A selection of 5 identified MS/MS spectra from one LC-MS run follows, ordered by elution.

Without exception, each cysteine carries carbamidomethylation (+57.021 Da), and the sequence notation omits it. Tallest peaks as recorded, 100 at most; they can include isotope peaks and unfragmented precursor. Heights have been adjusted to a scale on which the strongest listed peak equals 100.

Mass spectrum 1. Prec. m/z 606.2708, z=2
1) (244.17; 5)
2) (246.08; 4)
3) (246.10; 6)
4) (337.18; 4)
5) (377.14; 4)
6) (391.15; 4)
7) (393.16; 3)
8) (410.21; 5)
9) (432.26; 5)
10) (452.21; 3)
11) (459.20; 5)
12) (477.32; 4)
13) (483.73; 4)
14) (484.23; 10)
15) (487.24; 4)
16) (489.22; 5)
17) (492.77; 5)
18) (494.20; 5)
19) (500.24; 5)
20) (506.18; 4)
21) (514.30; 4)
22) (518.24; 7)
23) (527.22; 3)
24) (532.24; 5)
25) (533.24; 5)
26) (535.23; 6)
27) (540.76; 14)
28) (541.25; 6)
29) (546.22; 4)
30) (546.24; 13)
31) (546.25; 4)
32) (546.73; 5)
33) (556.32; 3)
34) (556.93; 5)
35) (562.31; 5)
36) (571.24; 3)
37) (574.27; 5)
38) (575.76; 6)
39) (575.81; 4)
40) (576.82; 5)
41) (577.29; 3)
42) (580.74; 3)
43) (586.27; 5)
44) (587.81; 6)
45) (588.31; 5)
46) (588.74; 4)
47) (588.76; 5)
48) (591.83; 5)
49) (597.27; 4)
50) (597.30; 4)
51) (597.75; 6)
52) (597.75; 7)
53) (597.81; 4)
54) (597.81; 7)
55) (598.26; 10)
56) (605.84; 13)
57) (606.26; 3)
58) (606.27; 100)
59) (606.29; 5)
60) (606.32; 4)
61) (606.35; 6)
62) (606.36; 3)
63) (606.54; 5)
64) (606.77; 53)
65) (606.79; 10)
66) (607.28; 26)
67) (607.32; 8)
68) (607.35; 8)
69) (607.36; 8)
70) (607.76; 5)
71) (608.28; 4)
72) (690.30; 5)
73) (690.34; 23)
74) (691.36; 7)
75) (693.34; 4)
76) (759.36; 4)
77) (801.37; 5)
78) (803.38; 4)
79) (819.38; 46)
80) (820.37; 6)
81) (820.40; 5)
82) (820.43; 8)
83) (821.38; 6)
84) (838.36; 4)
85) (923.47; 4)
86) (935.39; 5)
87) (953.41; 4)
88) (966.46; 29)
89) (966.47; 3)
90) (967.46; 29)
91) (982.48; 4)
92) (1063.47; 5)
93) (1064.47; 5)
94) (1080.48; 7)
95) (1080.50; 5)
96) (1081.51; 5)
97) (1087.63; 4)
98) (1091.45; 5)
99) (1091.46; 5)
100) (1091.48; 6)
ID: MNFEEEREK
Posterior probability: 99%
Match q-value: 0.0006
Observed mass: 1210.527 Da
Peak labels: b(3) at 393.16, y(3) at 432.26, y(7)++ at 483.73, y(8)-NH3++ at 532.24, y(8)++ at 540.76, prec-H2O++ at 597.27, prec-NH3++ at 597.75, prec++ at 606.27, y(5) at 690.34, y(6)-H2O at 801.37, y(6) at 819.38, y(7) at 966.46, y(7) iso1 at 967.46, y(8)-NH3 at 1063.47, y(8)-NH3 iso1 at 1064.47, y(8) at 1080.50

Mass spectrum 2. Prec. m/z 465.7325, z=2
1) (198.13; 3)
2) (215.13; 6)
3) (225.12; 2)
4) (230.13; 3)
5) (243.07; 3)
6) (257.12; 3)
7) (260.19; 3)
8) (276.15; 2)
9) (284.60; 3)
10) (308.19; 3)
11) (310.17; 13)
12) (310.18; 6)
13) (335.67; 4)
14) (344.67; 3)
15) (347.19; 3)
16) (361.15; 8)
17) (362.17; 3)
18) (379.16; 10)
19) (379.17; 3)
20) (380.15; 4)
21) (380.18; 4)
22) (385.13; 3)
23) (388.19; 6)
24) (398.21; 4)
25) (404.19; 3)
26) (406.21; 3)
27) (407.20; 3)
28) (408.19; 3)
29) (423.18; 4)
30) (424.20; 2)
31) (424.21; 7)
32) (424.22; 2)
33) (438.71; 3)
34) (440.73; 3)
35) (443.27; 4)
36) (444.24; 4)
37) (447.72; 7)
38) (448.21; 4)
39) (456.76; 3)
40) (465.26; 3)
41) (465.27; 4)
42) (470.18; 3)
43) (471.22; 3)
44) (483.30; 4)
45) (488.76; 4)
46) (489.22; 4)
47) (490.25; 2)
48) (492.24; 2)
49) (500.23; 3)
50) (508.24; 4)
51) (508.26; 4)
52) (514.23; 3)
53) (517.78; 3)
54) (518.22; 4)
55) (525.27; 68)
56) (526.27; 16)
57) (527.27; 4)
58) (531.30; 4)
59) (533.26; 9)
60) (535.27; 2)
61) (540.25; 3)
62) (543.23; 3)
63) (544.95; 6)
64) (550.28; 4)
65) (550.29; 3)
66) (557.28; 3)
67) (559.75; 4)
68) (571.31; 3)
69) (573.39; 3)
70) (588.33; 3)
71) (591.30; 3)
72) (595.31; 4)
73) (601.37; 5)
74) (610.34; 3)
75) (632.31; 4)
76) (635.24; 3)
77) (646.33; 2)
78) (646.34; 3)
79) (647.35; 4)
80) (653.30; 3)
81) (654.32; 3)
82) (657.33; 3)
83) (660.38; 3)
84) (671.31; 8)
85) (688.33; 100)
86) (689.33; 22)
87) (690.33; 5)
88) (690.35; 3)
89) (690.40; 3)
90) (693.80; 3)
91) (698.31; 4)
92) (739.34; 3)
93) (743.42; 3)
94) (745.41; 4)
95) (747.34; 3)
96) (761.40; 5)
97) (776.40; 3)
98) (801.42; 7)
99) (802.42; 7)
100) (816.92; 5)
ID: EIYTNYK
Posterior probability: 99%
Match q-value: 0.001
Observed mass: 929.450 Da
Peak labels: b(2)-H2O at 225.12, y(2) at 310.18, y(5)-H2O++ at 335.67, y(5)++ at 344.67, b(3)-H2O at 388.19, y(3)-H2O at 406.21, y(3)-NH3 at 407.20, y(3) at 424.22, y(4)-NH3 at 508.24, y(4) at 525.27, y(4) iso1 at 526.27, y(4) iso2 at 527.27, y(5)-NH3 at 671.31, y(5) at 688.33, y(5) iso1 at 689.33, y(5) iso2 at 690.33, y(6) at 801.42, y(6) iso1 at 802.42

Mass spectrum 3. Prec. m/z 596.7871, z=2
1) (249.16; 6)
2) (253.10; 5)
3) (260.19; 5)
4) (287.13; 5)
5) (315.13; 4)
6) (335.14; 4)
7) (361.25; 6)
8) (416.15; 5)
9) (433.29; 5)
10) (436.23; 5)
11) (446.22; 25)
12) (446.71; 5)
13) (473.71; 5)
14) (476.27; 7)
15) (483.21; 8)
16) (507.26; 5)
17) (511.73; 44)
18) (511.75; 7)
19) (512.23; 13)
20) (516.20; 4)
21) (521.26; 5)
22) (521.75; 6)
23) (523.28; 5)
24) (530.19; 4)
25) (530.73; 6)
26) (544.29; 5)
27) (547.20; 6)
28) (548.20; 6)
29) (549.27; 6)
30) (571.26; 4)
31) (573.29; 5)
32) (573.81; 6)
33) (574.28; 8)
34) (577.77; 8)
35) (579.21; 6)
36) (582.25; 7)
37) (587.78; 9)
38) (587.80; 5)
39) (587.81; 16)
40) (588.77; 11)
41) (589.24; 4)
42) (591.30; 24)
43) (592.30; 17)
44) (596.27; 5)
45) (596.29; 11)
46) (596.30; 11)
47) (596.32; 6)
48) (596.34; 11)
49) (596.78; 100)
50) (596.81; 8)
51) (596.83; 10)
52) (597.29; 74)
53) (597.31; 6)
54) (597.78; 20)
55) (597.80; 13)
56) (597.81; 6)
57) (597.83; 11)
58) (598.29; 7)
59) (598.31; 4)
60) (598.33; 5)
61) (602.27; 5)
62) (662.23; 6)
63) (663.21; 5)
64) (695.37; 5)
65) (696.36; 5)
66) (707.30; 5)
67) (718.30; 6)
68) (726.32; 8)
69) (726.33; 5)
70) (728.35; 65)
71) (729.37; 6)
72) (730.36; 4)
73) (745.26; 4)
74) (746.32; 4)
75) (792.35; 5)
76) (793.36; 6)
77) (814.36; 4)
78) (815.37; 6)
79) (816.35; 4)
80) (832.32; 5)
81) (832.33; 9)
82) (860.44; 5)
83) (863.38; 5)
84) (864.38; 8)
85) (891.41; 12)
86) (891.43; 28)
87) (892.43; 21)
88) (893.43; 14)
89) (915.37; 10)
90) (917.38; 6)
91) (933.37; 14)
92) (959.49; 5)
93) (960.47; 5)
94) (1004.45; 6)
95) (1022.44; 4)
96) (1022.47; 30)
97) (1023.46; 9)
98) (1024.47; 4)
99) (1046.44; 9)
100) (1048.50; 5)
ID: GIMYHDDTIK
Posterior probability: 95%
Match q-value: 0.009
Observed mass: 1191.560 Da
Peak labels: y(2) at 260.19, y(3) at 361.25, y(7)++ at 446.22, y(4) at 476.27, y(8)++ at 511.73, y(8)++ iso1 at 512.23, MYHD internal at 547.20, y(5)-H2O at 573.29, prec-H2O++ at 587.78, y(5) at 591.30, y(5) iso1 at 592.30, prec++ at 596.78, prec++ iso1 at 597.29, b(5) at 602.27, y(6) at 728.35, b(7) at 832.33, y(7) at 891.41, b(8)-H2O at 915.37, b(8) at 933.37, y(8)-H2O at 1004.45, y(8) at 1022.47, b(9) at 1046.44

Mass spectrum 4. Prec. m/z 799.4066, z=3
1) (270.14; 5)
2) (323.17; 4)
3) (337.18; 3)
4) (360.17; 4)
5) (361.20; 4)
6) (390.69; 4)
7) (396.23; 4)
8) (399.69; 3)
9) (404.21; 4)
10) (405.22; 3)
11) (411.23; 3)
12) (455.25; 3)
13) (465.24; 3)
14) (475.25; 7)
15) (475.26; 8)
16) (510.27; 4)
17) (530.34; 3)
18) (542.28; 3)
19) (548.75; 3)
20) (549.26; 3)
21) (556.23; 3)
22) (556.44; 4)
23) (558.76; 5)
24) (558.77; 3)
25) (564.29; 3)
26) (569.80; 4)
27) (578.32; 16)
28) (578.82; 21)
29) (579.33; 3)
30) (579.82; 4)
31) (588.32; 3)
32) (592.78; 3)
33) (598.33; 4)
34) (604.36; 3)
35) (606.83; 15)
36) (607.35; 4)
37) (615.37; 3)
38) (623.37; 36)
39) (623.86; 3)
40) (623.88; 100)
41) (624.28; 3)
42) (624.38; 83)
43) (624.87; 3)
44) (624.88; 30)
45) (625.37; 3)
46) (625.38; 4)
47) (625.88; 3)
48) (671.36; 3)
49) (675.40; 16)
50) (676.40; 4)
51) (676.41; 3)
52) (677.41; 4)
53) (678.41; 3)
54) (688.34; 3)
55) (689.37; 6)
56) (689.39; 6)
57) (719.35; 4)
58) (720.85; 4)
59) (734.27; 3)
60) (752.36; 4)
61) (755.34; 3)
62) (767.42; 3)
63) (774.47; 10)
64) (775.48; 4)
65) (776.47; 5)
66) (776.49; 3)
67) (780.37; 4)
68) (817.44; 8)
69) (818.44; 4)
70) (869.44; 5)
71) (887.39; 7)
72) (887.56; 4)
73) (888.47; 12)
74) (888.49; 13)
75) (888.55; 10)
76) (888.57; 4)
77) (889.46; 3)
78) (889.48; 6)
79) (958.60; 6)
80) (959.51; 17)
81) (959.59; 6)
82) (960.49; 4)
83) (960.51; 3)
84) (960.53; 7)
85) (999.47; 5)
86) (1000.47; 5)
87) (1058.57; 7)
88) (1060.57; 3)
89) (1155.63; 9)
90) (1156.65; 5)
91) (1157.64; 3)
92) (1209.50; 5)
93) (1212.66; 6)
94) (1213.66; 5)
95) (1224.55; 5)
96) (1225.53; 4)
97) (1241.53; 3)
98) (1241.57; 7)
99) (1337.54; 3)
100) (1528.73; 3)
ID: IVQNGGNNAMGGAGPVAAQTIAQEK
Posterior probability: 90%
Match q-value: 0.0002
Observed mass: 2395.198 Da
Peak labels: y(3) at 404.21, b(4) at 455.25, y(4) at 475.25, y(11)-NH3++ at 569.80, y(11)++ at 578.32, y(11)++ iso1 at 578.82, y(11)++ iso2 at 579.33, y(12)++ at 606.83, y(6)-H2O at 671.36, y(6) at 689.39, b(8)-NH3 at 780.37, y(7) at 817.44, y(7) iso1 at 818.44, y(8) at 888.49, y(9) at 959.51, y(9) iso1 at 960.51, b(10) at 999.47, b(10) iso1 at 1000.47, y(10) at 1058.57, y(11) at 1155.63, y(11) iso1 at 1156.65, y(11) iso2 at 1157.64, y(12) at 1212.66, y(12) iso1 at 1213.66, b(14)-NH3 at 1224.55, b(14) at 1241.57

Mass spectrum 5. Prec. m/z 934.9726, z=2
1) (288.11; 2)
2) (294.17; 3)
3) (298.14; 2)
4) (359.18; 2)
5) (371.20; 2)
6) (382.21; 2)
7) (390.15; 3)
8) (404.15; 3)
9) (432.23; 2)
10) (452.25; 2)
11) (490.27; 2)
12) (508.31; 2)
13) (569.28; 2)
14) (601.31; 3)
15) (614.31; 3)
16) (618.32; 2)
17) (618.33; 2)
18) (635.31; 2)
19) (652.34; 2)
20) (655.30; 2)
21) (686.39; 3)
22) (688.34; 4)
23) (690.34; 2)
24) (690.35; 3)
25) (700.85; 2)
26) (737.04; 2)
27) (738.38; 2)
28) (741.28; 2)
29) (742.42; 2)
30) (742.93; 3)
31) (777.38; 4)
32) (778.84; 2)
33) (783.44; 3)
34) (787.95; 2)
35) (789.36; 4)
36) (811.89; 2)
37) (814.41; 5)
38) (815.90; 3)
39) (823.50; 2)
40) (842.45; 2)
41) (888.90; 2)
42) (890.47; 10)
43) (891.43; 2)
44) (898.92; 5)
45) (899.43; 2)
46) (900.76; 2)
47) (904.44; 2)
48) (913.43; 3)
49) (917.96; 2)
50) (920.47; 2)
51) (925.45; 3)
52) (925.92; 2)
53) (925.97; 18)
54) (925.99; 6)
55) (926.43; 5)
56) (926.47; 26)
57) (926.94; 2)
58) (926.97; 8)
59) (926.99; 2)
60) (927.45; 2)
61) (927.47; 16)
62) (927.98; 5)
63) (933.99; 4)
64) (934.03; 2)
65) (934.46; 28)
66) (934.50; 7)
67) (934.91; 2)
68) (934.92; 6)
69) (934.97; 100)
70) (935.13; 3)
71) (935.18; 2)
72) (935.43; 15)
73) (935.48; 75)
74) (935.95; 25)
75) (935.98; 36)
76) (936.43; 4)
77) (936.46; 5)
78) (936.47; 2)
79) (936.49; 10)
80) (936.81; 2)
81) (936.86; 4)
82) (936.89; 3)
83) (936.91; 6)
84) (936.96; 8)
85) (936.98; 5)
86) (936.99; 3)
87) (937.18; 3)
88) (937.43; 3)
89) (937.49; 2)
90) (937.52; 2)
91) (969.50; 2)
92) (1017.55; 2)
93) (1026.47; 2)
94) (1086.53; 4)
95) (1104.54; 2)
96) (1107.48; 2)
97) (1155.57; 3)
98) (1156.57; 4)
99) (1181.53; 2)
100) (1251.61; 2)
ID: QIIDMLQEDPTLTHSK
Posterior probability: 99%
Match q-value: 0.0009
Observed mass: 1867.931 Da
Peak labels: y(3) at 371.20, b(4)-H2O at 452.25, y(10)-H2O++ at 569.28, b(5) at 601.31, y(6) at 686.39, y(7) at 783.44, y(14)++ at 814.41, b(7) at 842.45, prec-H2O++ at 925.97, prec-NH3++ at 926.47, prec-NH3++ iso1 at 926.97, prec-NH3++ iso2 at 927.47, b(9) at 1086.53, y(10) at 1155.57, y(11)-NH3 at 1251.61

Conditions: Sampled organism(s): Candidatus Lokiarchaeum ossiferum. Sample conditions: material: formaldehyde-crosslinked cell lysate; treatment: IgG beads (control); extract: immunoprecipitation, on-bead digest. Protein digestion was performed with trypsin. Data acquired on timsTOF HT.